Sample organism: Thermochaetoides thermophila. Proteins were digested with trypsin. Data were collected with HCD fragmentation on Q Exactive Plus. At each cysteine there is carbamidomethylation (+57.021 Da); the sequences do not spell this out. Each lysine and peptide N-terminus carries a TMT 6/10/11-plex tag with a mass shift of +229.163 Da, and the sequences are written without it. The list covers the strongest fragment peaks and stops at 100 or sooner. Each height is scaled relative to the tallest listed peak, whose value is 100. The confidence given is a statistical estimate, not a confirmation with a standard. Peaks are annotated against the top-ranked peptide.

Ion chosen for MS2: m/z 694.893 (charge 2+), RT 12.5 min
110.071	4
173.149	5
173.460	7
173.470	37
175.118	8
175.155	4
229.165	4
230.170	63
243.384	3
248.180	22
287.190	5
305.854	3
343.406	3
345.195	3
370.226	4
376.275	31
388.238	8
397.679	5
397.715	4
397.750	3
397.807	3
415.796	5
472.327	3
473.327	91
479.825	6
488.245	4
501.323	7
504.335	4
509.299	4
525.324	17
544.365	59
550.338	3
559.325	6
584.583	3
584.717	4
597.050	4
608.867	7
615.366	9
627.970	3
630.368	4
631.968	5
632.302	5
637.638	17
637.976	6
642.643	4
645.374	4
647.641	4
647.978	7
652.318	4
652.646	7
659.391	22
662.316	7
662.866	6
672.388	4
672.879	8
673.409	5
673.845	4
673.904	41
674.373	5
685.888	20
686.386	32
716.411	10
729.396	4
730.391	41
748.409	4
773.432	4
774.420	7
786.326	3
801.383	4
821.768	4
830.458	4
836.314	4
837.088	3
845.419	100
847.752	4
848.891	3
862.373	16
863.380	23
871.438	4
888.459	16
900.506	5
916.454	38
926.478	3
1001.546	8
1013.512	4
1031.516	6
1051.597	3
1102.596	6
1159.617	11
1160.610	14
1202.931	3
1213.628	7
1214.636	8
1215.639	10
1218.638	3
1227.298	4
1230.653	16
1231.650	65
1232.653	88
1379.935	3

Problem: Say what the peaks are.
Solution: cleaved tag 230.170, b1 287.190, b2-H2O 370.226, y1 376.275, b2 388.238, y2 473.327, b3 501.323, y3 544.365, b4 615.366, y4 659.391, precursor-H2O++ 685.888, precursor-H2O++ 13C 686.386, b5 730.391, y5 774.420, b6 845.419, y6-NH3 871.438, y6 888.459, b7 916.454, y7 1001.546, b8 1013.512, y8 1102.596

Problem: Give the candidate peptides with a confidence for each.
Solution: GTLNDDAPK
Conf.: high
Other contenders: none found

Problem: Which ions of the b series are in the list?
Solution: b1, b2, b3, b4, b5, b6, b7 and b8.

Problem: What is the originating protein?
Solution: Mannosyl-oligosaccharide glucosidase (CTHT_0061620, G0SFD1, Chaetomium thermophilum), residues 147 to 155.